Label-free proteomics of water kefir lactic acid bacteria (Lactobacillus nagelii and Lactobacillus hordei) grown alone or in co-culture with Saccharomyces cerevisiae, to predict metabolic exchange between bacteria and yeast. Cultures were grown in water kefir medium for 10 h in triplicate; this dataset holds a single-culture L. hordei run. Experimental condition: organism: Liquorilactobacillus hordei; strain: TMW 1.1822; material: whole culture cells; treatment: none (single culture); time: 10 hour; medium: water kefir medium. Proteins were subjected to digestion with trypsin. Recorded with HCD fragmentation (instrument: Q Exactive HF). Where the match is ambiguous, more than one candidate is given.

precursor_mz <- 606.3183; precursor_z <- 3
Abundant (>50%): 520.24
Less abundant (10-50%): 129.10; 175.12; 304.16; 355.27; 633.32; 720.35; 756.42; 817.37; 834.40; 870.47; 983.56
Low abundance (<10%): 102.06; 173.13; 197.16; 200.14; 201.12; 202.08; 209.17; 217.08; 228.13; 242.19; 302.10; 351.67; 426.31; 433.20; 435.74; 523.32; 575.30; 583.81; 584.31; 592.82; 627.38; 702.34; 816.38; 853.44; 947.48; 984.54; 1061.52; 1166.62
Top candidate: KILANSENLNSISEER [99%]
Modifications: none
Calculated mass: 1815.9327 Da
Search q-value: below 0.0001
Organism: Liquorilactobacillus hordei
Measured neutral mass: 1815.933 Da
Order not fixed by the main ion series: K1-I2, N5-S6
Fragment ions:
m/z 102.06: Imm-E
m/z 173.13: int(SI-CO)
m/z 175.12: y1
m/z 200.14: int(NL-CO)
m/z 201.12: int(SI)
m/z 202.08: int(NS)
m/z 217.08: int(SE)
m/z 228.13: int(NL)
m/z 242.19: b2
m/z 304.16: y2
m/z 351.67: y6-H2O^2+
m/z 355.27: b3
m/z 426.31: b4
m/z 433.20: y3
m/z 435.74: b8^2+
m/z 520.24: y4
m/z 523.32: b5-NH3
m/z 583.81: b11-H2O^2+
m/z 584.31: b11-NH3^2+
m/z 592.82: b11^2+
m/z 627.38: b6
m/z 633.32: y5
m/z 702.34: y6-H2O
m/z 720.35: y6
m/z 756.42: b7
m/z 816.38: y7-H2O
m/z 817.37: y7-NH3
m/z 834.40: y7
m/z 853.44: b8-NH3
m/z 870.47: b8
m/z 947.48: y8
m/z 983.56: b9
m/z 1061.52: y9
m/z 1166.62: b11-H2O